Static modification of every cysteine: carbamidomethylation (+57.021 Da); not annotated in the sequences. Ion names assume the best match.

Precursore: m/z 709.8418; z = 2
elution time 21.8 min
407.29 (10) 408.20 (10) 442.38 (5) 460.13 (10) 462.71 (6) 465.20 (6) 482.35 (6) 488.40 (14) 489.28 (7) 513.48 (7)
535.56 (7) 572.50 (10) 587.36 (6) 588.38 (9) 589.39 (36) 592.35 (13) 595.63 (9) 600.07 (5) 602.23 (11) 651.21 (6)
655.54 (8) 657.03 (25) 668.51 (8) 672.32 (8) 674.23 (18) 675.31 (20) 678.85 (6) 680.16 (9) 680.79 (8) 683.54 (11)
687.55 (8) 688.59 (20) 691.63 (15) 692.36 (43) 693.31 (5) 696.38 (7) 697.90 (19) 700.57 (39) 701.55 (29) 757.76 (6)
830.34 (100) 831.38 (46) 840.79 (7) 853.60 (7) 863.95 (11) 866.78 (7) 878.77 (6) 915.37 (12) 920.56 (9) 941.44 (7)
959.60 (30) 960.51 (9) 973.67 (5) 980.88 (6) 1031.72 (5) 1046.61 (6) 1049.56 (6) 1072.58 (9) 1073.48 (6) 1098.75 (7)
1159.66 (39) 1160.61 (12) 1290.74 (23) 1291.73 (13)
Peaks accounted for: 442.38: b4-H2O+, 460.13: b4+, 488.40: y4+, 572.50: b5-NH3+, 589.39: b5+, 602.23: y5+, 668.51: b6-H2O+, 700.57: precursor-H2O++, 830.34: y7+, 831.38: y7+ M+1, 941.44: y8-H2O+, 959.60: y8+, 960.51: y8+ M+1, 1072.58: y9+, 1073.48: y9+ M+1, 1159.66: y10+, 1160.61: y10+ M+1, 1290.74: y11+, 1291.73: y11+ M+1
Possible peptides:
1. KMSLEPMNPSER, 99%
Error: -0.2 ppm; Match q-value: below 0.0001; Source protein: RNA-binding protein KhpB (khpB, A0A0U2MJF5); Residues: 164-175; Protein's organism: Eubacterium limosum; Order not shown by the fragments: P6-M7, P9-R12

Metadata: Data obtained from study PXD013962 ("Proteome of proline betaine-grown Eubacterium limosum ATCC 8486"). Species: Eubacterium limosum. Experimental condition: strain: ATCC 8486; material: cells; medium: defined medium with 50 mM proline betaine; treatment: growth substrate proline betaine. Protein digestion was performed with trypsin. Spectrometer: Orbitrap Fusion. The fragment scans are low resolution (about ±0.5 m/z).